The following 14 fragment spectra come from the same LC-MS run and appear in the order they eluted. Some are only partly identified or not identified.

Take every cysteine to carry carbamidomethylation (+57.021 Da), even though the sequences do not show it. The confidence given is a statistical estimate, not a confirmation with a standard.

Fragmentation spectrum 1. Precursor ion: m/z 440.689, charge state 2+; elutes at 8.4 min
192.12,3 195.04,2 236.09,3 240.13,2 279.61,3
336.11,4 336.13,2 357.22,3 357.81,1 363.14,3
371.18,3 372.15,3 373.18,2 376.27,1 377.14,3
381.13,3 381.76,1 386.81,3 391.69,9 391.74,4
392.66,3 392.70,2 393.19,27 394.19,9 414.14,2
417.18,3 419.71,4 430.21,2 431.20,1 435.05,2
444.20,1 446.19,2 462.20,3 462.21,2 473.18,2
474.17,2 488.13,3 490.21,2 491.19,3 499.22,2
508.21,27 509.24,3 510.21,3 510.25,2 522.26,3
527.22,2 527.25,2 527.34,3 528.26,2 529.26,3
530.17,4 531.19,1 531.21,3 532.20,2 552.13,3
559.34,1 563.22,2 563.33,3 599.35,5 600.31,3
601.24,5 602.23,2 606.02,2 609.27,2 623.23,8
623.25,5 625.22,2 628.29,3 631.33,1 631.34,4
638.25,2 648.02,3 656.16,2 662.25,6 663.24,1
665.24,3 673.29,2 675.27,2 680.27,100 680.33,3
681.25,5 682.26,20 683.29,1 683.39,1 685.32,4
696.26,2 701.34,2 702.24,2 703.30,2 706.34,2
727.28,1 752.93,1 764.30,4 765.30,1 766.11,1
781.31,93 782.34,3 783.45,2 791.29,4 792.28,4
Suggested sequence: VTGDDSMR
Confidence: 90%
Formula: C33H57N11O15S; Calculated mass: 879.3756 Da; Stretches of unproven order: S6-R8
Fragment annotation:
393.19,y3
508.21,y4
623.25,y5
680.27,y6
781.31,y7
373.18,b4
490.21,y4-H2O
491.19,y4-NH3
662.25,y6-H2O
663.24,y6-NH3
240.13,b3-H2O

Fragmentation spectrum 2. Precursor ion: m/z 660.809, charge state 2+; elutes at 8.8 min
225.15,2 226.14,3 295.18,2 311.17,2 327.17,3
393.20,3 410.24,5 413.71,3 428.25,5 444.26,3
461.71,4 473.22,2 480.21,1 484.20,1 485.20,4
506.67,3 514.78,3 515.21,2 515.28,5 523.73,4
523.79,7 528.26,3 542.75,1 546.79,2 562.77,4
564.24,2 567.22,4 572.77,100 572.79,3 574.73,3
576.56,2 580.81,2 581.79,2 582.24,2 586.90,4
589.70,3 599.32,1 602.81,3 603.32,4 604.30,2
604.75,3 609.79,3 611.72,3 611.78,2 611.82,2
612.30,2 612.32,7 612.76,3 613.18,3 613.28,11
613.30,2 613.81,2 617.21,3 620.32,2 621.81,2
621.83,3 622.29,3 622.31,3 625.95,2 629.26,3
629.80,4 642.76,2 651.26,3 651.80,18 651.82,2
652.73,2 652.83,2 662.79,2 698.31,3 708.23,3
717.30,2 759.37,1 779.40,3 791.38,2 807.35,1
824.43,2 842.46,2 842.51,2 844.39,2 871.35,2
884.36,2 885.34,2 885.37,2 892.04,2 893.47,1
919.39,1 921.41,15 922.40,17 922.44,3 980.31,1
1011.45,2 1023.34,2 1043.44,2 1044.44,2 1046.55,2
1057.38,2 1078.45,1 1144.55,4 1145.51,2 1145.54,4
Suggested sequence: VLGEELDGCNSK
Confidence: 25%
Fragment annotation:
922.40,y8
528.26,b5
651.80,parent-H2O 2+

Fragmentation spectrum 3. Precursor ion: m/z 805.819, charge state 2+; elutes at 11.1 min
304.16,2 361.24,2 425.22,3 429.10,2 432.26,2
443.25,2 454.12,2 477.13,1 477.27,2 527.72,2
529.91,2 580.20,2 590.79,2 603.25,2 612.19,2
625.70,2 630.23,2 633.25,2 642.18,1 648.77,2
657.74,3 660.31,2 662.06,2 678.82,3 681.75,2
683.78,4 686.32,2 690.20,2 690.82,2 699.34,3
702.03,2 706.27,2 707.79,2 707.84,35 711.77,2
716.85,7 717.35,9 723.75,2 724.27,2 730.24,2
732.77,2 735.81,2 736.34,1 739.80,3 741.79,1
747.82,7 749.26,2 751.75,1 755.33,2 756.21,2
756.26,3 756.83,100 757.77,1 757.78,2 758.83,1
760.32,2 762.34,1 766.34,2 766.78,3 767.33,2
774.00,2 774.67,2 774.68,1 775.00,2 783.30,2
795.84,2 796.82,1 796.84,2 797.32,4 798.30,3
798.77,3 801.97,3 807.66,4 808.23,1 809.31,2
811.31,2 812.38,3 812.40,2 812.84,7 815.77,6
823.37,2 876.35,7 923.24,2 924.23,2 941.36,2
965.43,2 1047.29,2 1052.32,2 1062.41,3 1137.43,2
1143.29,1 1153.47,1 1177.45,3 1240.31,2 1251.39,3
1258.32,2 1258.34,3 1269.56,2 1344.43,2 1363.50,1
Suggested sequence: AQS[Phospho]RS[Phospho]RECDITK
Confidence: 30%
Fragment annotation:
361.24,y3
706.27,y10 2+
690.20,b5
625.70,b9 2+
1363.50,b10
732.77,b11 2+
425.22,b4-H3PO4
633.25,b10-H3PO4 2+
683.78,b11-H3PO4 2+
724.27,b11-NH3 2+
756.83,parent-H3PO4 2+
796.82,parent-H2O 2+
797.32,parent-NH3 2+

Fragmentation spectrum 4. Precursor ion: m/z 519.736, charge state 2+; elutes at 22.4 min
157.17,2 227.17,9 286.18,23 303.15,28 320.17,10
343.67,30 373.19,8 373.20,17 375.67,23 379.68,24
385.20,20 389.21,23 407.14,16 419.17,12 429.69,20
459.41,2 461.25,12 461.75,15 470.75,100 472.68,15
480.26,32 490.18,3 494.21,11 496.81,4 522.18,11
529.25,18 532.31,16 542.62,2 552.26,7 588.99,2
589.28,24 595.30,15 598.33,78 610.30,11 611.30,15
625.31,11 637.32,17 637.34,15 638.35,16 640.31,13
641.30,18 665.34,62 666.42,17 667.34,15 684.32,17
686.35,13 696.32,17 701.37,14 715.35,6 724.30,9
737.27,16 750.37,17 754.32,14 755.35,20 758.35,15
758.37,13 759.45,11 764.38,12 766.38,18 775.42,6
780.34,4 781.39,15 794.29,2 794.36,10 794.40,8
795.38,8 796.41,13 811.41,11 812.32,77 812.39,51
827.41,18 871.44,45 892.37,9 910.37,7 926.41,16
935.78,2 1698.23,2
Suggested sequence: none found

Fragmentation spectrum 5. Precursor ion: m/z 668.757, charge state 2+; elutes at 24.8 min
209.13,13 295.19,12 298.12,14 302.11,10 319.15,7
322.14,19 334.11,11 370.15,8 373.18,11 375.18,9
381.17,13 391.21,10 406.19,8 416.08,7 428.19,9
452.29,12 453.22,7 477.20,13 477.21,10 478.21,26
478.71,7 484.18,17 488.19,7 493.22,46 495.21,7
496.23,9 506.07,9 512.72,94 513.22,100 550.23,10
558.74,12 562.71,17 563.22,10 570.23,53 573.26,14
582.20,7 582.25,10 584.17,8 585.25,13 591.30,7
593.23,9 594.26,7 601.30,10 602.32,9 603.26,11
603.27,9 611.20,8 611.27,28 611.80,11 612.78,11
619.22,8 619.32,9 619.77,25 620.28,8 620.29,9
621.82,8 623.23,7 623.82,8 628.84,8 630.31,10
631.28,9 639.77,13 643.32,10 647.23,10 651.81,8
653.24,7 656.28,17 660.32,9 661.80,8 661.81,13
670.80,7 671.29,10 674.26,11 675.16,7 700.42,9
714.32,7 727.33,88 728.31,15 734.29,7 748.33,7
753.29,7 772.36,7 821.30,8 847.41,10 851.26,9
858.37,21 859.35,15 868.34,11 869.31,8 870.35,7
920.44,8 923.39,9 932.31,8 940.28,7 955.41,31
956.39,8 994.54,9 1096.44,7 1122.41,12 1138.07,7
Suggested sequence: no reliable match

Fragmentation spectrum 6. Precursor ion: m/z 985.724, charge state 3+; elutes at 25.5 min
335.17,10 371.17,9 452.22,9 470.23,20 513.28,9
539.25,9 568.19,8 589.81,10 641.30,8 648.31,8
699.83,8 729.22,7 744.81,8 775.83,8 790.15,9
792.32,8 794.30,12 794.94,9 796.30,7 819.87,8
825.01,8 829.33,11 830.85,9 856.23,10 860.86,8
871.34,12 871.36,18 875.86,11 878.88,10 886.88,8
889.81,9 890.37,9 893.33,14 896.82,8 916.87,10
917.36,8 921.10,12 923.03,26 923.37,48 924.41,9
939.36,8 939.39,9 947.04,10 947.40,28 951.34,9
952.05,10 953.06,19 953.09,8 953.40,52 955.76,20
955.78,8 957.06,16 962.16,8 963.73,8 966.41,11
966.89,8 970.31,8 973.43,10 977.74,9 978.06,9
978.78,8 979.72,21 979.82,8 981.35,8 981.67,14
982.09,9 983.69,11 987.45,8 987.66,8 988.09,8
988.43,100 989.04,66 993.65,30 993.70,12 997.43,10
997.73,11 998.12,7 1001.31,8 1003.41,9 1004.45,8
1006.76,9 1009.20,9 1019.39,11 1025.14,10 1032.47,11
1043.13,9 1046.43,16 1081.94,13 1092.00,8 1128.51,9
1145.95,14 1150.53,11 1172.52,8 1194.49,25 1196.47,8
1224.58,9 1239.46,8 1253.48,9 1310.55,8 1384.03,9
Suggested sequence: unidentified

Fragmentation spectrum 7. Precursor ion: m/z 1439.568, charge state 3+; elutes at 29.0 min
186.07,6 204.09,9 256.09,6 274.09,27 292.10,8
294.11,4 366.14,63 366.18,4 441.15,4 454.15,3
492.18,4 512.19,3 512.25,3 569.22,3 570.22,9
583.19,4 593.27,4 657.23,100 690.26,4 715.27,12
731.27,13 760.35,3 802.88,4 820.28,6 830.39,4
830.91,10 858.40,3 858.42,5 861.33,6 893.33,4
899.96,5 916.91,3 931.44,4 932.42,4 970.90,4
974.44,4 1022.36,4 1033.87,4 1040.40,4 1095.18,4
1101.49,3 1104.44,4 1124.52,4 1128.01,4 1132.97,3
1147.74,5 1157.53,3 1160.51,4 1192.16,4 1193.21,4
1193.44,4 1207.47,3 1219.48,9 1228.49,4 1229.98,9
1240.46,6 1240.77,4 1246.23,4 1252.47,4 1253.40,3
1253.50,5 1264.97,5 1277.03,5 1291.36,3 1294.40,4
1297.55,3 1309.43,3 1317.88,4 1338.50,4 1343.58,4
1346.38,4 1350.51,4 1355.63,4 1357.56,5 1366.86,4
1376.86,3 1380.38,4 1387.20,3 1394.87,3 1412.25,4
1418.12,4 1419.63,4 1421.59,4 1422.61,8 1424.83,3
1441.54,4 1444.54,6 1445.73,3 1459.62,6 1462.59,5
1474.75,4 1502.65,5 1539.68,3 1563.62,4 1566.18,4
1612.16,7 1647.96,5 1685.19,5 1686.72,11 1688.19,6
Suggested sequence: not identified

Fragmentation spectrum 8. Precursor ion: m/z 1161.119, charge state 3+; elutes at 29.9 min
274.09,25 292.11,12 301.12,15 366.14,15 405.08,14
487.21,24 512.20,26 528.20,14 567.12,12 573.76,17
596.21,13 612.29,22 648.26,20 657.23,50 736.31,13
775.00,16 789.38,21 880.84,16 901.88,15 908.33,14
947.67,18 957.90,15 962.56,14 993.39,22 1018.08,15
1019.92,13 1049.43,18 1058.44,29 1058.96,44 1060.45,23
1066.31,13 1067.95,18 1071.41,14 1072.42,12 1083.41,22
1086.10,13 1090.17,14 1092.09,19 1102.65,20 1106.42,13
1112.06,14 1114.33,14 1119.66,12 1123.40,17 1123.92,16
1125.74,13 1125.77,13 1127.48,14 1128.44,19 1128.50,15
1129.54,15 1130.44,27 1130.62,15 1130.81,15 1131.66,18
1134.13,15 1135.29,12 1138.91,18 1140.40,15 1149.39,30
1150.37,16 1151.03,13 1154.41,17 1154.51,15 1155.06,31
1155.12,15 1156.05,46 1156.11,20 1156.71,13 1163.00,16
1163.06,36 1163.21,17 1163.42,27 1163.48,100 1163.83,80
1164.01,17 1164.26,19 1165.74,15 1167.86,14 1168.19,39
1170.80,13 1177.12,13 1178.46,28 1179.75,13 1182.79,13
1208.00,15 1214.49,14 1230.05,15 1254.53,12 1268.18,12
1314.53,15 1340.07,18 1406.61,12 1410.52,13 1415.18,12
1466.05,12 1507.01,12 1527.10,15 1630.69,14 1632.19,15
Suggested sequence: no peptide assigned

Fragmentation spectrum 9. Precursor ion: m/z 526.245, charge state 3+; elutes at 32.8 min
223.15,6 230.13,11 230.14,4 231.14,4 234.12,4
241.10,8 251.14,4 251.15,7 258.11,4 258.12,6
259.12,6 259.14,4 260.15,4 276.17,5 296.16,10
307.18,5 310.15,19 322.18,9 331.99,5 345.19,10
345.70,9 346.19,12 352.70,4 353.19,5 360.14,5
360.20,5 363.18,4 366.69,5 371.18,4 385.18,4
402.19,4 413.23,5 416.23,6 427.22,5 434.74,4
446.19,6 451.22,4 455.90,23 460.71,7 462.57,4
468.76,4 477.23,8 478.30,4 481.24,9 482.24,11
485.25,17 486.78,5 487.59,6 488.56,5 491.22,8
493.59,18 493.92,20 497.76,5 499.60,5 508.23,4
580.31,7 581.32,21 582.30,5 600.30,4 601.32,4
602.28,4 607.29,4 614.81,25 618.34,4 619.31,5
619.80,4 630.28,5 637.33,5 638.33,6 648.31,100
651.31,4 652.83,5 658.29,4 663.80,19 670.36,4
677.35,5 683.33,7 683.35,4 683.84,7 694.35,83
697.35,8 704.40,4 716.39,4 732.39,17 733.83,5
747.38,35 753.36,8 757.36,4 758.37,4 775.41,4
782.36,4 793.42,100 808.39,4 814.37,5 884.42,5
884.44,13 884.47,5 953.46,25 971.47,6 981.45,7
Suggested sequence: LHFKS[Phospho]HVYYFR
Confidence: 99%
Formula: C74H102N19O18P; Calculated mass: 1575.7388 Da; Stretches of unproven order: F3-S5, F10-R11
Fragment annotation:
322.18,y2
485.25,y3
648.31,y4
747.38,y5
884.44,y6
663.80,y9 2+
488.56,y10 3+
251.15,b2
953.46,y7-H3PO4
477.23,y7-H3PO4 2+
614.81,y9-H3PO4 2+
683.35,y10-H3PO4 2+
732.39,b6-H3PO4
416.23,b7-H3PO4 2+
497.76,b8-H3PO4 2+
652.83,b10-H3PO4 2+
223.15,a2
493.59,parent-H3PO4 3+
413.23,int(HFK)
493.92,parent-H3PO4 3+ 13C
Apparently also in the isolation window: AWVGGVGNYK, charge 2, m/z 525.77; its peaks: b2 258.12, y5 580.31, y6 637.33, y7 694.35, y8 793.42

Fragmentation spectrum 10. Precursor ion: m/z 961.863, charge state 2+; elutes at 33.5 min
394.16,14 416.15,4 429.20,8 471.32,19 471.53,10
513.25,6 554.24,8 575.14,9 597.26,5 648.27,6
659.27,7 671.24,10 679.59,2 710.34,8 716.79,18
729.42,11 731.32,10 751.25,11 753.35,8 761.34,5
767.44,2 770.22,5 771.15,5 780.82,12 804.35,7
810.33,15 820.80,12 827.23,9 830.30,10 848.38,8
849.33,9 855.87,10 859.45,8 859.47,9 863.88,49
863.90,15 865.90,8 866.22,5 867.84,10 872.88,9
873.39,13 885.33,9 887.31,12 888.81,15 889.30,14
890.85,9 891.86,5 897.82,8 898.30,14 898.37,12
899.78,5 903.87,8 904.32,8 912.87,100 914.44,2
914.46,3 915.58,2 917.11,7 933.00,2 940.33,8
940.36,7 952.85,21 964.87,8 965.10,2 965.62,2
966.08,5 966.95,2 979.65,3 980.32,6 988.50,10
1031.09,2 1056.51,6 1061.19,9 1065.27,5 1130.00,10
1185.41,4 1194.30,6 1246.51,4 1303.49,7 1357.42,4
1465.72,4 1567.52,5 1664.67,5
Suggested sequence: no peptide assigned

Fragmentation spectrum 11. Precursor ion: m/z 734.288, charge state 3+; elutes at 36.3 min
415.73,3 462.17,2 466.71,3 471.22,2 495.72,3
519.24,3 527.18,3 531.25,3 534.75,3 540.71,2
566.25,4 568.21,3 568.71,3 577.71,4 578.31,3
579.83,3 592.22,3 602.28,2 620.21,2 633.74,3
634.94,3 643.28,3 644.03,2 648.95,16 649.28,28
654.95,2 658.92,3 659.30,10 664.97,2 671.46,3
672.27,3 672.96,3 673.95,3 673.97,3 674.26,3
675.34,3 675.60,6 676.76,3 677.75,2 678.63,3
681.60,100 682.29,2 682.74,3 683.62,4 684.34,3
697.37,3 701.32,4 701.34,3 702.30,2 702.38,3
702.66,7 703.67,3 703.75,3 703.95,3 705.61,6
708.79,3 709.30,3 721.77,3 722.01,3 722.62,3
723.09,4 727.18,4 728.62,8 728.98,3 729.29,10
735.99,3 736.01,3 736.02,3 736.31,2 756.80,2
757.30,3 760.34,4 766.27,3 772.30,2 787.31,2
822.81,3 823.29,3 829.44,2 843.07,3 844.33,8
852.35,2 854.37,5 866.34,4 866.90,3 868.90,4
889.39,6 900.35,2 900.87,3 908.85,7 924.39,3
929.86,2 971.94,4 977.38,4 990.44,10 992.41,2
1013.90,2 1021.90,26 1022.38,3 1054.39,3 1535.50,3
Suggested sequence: no confident match

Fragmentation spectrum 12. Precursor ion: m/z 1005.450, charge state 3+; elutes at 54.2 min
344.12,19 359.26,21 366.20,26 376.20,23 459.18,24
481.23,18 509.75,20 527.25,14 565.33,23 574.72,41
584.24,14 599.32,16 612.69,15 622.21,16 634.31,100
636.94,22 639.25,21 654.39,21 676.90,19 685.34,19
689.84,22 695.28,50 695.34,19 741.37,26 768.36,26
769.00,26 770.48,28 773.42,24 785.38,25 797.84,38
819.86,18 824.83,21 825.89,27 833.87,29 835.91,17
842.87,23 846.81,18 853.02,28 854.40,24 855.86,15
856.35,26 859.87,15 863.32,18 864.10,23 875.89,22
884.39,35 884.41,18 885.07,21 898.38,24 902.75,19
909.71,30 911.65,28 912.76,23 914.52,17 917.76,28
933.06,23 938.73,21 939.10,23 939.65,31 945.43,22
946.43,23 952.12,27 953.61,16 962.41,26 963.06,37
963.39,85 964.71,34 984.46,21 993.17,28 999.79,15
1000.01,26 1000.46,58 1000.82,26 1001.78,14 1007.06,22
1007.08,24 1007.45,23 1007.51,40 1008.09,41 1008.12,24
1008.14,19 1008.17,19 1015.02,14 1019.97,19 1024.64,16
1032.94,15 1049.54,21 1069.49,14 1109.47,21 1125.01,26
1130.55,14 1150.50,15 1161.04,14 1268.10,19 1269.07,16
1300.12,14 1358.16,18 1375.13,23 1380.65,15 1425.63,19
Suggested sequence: HS[Phospho]YCCGGLPTESPHSSVKASTTRTSAR
Confidence: 25%
Fragment annotation:
459.18,b8-H3PO4 2+
999.79,parent-NH3 3+

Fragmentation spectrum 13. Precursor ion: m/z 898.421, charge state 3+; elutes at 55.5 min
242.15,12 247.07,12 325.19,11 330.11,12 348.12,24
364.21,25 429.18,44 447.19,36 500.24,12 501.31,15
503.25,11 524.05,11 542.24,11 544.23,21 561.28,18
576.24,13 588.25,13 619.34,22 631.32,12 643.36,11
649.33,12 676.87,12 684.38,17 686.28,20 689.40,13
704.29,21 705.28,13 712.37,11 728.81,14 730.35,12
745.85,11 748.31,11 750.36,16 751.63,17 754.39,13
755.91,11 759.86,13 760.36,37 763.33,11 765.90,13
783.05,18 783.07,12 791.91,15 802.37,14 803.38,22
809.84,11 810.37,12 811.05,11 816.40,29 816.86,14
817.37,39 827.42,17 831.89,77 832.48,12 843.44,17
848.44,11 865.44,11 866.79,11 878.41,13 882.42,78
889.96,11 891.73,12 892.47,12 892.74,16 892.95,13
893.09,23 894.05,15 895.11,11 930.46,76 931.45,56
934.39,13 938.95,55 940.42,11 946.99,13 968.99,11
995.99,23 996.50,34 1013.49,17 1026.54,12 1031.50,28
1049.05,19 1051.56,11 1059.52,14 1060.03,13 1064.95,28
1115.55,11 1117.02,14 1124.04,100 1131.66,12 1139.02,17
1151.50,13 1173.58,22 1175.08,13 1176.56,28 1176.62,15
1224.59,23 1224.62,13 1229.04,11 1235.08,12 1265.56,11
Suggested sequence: no confident match

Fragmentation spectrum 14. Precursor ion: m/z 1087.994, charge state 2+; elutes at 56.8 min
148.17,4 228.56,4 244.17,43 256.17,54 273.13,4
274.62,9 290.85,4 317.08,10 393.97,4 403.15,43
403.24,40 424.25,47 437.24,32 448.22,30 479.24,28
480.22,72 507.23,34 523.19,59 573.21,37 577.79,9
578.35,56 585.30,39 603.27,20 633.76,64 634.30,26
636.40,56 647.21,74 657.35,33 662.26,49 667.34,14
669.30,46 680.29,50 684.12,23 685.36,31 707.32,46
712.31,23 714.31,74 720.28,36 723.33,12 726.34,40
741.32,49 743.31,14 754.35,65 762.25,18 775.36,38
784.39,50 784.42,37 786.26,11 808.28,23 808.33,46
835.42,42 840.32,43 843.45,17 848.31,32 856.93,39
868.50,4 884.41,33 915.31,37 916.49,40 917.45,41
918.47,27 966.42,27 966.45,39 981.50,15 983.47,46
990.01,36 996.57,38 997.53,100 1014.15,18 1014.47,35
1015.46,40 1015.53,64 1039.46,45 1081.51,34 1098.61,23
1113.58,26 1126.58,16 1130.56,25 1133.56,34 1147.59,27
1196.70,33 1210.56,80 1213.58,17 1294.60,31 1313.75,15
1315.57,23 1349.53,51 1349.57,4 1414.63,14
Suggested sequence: none found

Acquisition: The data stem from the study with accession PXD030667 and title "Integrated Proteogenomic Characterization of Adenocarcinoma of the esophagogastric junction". The sample was obtained from Homo sapiens. Peptides were generated by digestion with trypsin. Spectra from autoflex.